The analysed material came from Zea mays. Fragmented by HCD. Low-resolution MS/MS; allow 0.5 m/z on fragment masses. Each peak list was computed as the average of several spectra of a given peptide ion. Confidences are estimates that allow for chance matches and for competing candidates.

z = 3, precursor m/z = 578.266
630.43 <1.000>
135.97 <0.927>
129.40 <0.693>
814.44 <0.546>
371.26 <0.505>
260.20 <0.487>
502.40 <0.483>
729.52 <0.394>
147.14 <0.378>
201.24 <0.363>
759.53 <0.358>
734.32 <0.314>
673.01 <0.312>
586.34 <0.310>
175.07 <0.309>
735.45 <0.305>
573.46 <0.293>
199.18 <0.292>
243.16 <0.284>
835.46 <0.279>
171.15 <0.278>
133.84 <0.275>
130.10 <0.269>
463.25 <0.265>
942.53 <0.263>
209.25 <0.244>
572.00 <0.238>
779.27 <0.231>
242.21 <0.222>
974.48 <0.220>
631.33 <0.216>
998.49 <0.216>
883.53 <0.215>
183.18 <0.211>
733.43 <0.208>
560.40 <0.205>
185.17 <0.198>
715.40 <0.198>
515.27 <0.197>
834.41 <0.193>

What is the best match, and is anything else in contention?
VEAHFDDC[+57.0215]EGALEIK (prob. 99%)

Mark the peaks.
- y1 +K, 147.14
- y2 +I, 260.20
- y4 +LE, 502.40
- y5 +A, 573.46
- y6 +G, 630.43
- y7 +E, 759.53
- b7, 814.44
- b8 +C[+57.0215], 974.48
- b12²⁺, 673.01
- y1-NH3, 130.10
- y2-H2O, 242.21
- a2, 201.24
- y3-H2O or y7-H2O²⁺, 371.26
- y6 M+1, 631.33

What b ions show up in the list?
b7, b8 and b12.

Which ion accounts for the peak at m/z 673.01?
Identity of m/z 673.01: b12²⁺ - the first 12 residues (VEAHFDDCEGAL), charge 2+.

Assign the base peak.
Identity of m/z 630.43: y6 - the last 6 residues (GALEIK), charge 1+.